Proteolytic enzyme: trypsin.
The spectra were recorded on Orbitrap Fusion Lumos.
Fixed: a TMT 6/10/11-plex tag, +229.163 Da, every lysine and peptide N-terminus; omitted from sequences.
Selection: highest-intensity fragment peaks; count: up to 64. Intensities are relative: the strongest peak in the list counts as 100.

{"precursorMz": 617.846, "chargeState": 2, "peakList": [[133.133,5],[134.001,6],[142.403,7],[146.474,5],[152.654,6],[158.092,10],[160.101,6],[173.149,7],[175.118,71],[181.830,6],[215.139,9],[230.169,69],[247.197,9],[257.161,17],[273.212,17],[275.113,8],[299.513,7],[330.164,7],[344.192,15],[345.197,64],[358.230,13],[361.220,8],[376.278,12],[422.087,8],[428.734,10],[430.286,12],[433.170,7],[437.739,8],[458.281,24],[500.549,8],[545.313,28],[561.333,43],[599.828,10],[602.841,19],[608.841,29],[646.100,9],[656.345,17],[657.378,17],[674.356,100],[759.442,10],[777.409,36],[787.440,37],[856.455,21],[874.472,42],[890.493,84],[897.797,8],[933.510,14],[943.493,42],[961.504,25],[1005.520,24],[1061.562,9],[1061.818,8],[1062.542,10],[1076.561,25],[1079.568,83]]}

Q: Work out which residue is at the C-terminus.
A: Arginine [R].

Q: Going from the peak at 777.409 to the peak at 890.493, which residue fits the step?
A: For a gap of 113.084, the match is leucine or isoleucine (L/I), with residue mass 113.084.

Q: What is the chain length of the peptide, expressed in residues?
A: The peptide is 9 residues long.

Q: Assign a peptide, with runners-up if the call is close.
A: DLSELSSVR, probability 99%

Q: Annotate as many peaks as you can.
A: 674.356 is b4, 890.493 is y8, 175.118 is y1, 230.169 is whole tag, 345.197 is b1, 561.333 is y5, 874.472 is b6, 943.493 is b7-H2O, 787.440 is b5, 777.409 is y7, 608.841 is precursor-H2O++, 545.313 is b3, 961.504 is b7, 458.281 is b2, 856.455 is b6-H2O, 656.345 is b4-H2O, 257.161 is y2-NH3, 344.192 is y3-NH3, 933.510 is a7, 430.286 is a2, 158.092 is y1-NH3, 759.442 is a5, 361.220 is y3, 330.164 is int. LSE

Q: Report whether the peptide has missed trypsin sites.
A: Missed sites: 0.